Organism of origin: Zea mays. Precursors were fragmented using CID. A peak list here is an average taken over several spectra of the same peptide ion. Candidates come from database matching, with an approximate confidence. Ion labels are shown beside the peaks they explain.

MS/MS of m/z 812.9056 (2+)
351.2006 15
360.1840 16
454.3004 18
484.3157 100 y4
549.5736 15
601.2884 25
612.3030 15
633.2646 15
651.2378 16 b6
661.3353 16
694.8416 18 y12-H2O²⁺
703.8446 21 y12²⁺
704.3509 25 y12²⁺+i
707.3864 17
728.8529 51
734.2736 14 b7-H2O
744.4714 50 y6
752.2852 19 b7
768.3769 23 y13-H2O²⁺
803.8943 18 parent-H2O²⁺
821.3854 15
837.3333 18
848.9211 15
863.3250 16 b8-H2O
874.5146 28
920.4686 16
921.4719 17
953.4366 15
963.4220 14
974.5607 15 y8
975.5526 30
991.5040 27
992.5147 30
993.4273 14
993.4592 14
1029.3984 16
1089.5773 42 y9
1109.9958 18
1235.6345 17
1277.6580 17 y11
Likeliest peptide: AFEGMDTEFIPIVR
Certainty: firm
Alternative assignments: none
Modified residues: none
Formula: C74H113N17O22S
Monoisotopic mass: 1623.7967 Da
Share of listed intensity explained: 44%
Cleavages seen: 7 of 13